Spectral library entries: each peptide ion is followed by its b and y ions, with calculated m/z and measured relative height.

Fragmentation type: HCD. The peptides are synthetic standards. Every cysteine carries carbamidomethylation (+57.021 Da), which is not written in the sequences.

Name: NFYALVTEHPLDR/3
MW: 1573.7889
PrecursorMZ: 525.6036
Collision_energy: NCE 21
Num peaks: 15
175.119 1 y1
262.119 18 b2
425.182 8 b3
434.220 5 y7^2+
483.754 11 y8^2+
496.219 2 b4
500.283 4 y4
540.296 16 y9^2+
575.814 39 y10^2+
637.342 2 y5
657.346 100 y11^2+
730.880 6 y12^2+
766.384 1 y6
867.432 3 y7
966.500 1 y8

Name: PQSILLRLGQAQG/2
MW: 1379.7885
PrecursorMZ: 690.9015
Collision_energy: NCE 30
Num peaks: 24
204.098 14 y2
226.119 98 b2
275.135 11 y3
313.151 39 b3
403.194 3 y4
426.235 17 b4
460.215 2 y5
539.319 8 b5
553.838 12 b10^2+
573.299 5 y6
589.356 10 b11^2+
652.403 3 b6
653.385 11 b12^2+
729.400 25 y7
808.504 11 b7
842.484 31 y8
921.588 4 b8
955.568 43 y9
978.609 6 b9
1068.652 18 y10
1106.668 11 b10
1155.684 100 y11
1177.705 14 b11
1283.743 10 y12

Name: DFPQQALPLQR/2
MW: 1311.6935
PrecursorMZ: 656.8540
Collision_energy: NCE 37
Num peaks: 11
175.119 19 y1
263.103 5 b2
303.178 5 y2
416.262 3 y3
513.314 100 y4
525.806 7 y9^2+
626.398 33 y5
697.436 57 y6
825.494 68 y7
953.553 20 y8
1050.605 17 y9

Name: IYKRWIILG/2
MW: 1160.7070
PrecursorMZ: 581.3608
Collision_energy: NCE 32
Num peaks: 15
189.123 48 y2
277.155 11 b2
374.219 6 b5^2+
430.761 39 b6^2+
443.287 5 y7^2+
487.303 53 b7^2+
524.819 6 y8^2+
543.845 20 b8^2+
561.351 9 b4
747.430 28 b5
757.472 14 y6
860.514 100 b6
885.567 47 y7
973.598 96 b7
1048.630 29 y8

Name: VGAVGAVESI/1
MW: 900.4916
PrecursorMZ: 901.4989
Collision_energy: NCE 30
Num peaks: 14
132.102 2 y1
157.097 4 b2
219.134 6 y2
228.134 52 b3
327.203 27 b4
348.177 9 y3
384.224 13 b5
455.261 100 b6
554.330 24 b7
575.304 5 y6
674.372 5 y7
683.372 11 b8
745.409 2 y8
770.404 6 b9

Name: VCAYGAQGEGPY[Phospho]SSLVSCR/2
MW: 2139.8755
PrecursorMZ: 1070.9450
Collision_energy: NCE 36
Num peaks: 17
175.119 20 y1
260.106 47 b2
331.143 54 b3
335.150 17 y2
422.182 80 y3
521.250 26 y4
574.744 11 y9^2+
603.255 4 y10^2+
622.265 4 b6
634.334 13 y5
721.366 20 y6
808.398 21 y7
1051.428 5 y8
1148.481 37 y9
1205.502 100 y10
1391.566 36 y12
1647.683 10 y15

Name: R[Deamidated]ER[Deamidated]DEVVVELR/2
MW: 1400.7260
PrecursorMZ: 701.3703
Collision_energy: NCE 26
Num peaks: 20
175.119 14 y1
287.135 16 b2
288.203 35 y2
417.246 65 y3
444.220 7 b3
516.314 80 y4
558.306 16 y9^2+
559.247 2 b4
614.314 5 b10^2+
615.382 100 y5
622.828 11 y10^2+
688.290 2 b5
714.451 53 y6
787.358 2 b6
843.493 28 y7
886.427 2 b7
958.520 80 y8
1115.605 19 y9
1227.622 4 b10
1244.648 5 y10

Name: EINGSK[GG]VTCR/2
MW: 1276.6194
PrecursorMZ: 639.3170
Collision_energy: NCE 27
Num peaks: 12
175.119 18 y1
243.134 11 b2
335.150 19 y2
436.197 52 y3
461.232 17 y7^2+
518.254 100 y8^2+
535.266 43 y4
574.796 12 y9^2+
777.404 35 y5
864.436 16 y6
921.457 60 y7
1035.500 61 y8

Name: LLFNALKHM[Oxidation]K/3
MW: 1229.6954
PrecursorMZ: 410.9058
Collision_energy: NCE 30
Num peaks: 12
147.113 16 y1
227.175 20 b2
294.148 24 y2
372.215 13 y6^2+
429.237 35 y7^2+
431.207 41 y3
502.771 100 y8^2+
559.302 70 y4
672.386 26 y5
743.423 36 y6
857.466 31 y7
1004.535 2 y8